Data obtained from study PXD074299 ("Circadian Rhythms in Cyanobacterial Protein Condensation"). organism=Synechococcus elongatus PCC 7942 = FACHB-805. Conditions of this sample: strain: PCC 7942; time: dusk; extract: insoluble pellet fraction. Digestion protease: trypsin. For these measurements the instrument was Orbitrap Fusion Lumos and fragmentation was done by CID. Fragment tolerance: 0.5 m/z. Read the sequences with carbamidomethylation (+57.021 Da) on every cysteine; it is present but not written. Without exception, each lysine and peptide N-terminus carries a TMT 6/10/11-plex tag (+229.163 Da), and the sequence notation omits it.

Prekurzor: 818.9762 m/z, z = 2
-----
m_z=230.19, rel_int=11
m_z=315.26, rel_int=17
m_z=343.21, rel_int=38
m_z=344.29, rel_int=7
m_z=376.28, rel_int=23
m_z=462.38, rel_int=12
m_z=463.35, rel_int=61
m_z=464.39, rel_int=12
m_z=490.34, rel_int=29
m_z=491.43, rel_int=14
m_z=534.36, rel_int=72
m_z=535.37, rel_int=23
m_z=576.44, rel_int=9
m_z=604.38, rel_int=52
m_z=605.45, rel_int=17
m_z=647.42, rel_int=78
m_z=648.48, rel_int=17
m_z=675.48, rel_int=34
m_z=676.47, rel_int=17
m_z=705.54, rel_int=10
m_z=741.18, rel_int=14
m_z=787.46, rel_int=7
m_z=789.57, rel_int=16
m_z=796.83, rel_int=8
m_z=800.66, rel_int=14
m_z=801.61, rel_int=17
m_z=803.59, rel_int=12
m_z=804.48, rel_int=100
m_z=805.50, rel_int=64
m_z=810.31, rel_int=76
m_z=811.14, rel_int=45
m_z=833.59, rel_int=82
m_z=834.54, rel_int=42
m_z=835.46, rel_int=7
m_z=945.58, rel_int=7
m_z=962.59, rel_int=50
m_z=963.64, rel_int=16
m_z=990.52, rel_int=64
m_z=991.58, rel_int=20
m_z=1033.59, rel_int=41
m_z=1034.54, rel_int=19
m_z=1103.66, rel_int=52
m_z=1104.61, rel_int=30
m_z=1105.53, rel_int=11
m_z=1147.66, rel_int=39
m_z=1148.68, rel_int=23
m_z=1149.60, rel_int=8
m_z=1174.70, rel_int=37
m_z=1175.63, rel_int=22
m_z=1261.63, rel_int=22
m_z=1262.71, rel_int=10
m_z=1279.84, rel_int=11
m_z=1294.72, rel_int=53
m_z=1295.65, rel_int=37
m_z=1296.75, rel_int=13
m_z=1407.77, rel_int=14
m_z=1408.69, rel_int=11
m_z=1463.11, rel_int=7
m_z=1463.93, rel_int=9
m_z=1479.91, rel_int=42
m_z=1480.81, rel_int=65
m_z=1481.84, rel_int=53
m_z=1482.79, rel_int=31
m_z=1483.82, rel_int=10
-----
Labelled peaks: 376.28 (y1); 463.35 (y2); 534.36 (y3); 647.42 (y4); 833.59 (y5); 962.59 (y6); 1033.59 (y7); 1147.66 (y8); 1294.72 (y9); 343.21 (b1); 490.34 (b2); 604.38 (b3); 675.48 (b4); 804.48 (b5); 990.52 (b6); 1103.66 (b7); 1174.70 (b8); 1261.63 (b9); 945.58 (y6-NH3); 787.46 (b5-NH3); 315.26 (a1); 462.38 (a2); 576.44 (a3); 810.31 (precursor-H2O++); 464.39 (y2 isotope); 535.37 (y3 isotope); 605.45 (b3 isotope); 648.48 (y4 isotope); 676.47 (b4 isotope); 805.50 (b5 isotope); 834.54 (y5 isotope); 963.64 (y6 isotope); 991.58 (b6 isotope); 1034.54 (y7 isotope); 1104.61 (b7 isotope); 1148.68 (y8 isotope); 1175.63 (b8 isotope); 1262.71 (b9 isotope); 1295.65 (y9 isotope)
Likeliest peptide: LFNAEWLASK
Confidence: almost certain, 99%
Modifications: only the fixed ones
Elemental formula: C72[13C]8H123N15[15N]2O19
Error: -0.7 ppm
Protein match: cysteine synthase (Synpcc7942_0171, Q31RW6)
Position in protein: 354-363
Taxon: Synechococcus elongatus
Stretches of unproven order: none